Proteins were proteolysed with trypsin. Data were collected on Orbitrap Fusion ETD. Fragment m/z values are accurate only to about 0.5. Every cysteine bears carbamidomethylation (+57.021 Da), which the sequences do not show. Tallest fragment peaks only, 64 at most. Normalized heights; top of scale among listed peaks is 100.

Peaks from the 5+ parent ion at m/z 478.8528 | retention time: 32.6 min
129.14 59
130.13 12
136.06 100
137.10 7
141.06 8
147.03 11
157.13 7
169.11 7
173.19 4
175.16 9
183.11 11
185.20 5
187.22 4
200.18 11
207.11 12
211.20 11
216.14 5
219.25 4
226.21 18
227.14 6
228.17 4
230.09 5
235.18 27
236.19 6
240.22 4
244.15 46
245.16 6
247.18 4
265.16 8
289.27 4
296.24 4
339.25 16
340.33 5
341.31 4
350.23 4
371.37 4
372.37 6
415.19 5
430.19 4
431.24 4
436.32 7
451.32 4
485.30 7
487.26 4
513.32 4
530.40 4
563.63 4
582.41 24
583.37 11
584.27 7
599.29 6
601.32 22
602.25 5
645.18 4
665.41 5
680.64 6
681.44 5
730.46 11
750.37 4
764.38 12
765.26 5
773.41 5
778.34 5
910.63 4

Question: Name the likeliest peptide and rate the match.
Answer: VYADKDGNPAAYSKDNVPLKPK, 99%

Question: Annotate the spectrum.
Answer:
129.14	y1-H2O
136.06	imm. Y
147.03	y1
226.21	y2-H2O
235.18	a2
244.15	y2
372.37	y3
485.30	y4
582.41	y5
583.37	y5 isotope
764.38	y14^2 or y21^3
910.63	y8

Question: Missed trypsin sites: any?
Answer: The peptide has 2, after K5 and K14.

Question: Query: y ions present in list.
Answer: y1, y2, y3, y4, y5 and y8.

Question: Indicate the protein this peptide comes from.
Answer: Dipeptidyl-peptidase (BB050_02099, A0AAC9GI62, Flavobacterium anhuiense), residues 226 to 247.

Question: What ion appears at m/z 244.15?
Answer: For m/z 244.15, the assignment is y2: the last 2 residues (PK), charge 1+.